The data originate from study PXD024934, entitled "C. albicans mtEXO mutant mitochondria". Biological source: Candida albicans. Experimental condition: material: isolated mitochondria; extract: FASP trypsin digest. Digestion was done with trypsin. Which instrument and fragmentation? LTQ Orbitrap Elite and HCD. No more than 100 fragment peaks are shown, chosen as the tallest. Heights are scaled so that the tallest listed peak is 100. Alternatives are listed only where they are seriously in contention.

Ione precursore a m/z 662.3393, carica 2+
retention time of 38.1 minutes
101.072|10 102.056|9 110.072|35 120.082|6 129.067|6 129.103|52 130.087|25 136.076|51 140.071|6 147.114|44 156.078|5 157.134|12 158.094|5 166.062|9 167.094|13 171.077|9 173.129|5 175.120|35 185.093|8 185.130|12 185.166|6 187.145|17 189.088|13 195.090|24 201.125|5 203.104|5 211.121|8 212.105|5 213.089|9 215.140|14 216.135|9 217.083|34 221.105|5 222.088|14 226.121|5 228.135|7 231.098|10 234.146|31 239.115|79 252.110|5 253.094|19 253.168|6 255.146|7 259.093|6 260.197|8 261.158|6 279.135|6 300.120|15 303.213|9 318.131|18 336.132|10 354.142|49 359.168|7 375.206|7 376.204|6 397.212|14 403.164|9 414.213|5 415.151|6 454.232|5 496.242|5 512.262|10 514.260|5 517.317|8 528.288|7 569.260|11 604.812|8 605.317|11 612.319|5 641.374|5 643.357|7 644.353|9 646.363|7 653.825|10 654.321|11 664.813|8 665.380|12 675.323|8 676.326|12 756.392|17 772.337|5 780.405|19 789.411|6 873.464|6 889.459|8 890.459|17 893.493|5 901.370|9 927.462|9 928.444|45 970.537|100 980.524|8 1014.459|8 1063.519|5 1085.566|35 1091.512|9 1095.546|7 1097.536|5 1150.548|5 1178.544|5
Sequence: THDPNLEIQTR (99%)
Molecular formula: C55H90N18O20; Mass error: +4.7 ppm; Protein: AP-1 complex subunit gamma (APL4, A0A1D8PSB0); Location: 564-574; Taxon: Candida albicans; Precursor neutral mass: 1322.664 Da; Order not shown by the fragments: T1-H2, P4-E7, I8-T10
Matched peaks: 175.120 is y1 | 517.317 is y4 | 970.537 is y8 | 1085.566 is y9 | 239.115 is b2 | 354.142 is b3 | 158.094 is y1-NH3 | 221.105 is b2-H2O | 336.132 is b3-H2O | 211.121 is a2 | 653.825 is prec-NH3++ | 454.232 is internal PNLE | 101.072 is Imm-Q | 102.056 is Imm-E | 110.072 is Imm-H | 654.321 is prec-NH3++ isotope
Another precursor seems to contribute: ETDSIDTFNKR (2+), giving 231.098 is b2 | 303.213 is y2 | 665.380 is y5 | 780.405 is y6 | 893.493 is y7 | 980.524 is y8 | 1095.546 is y9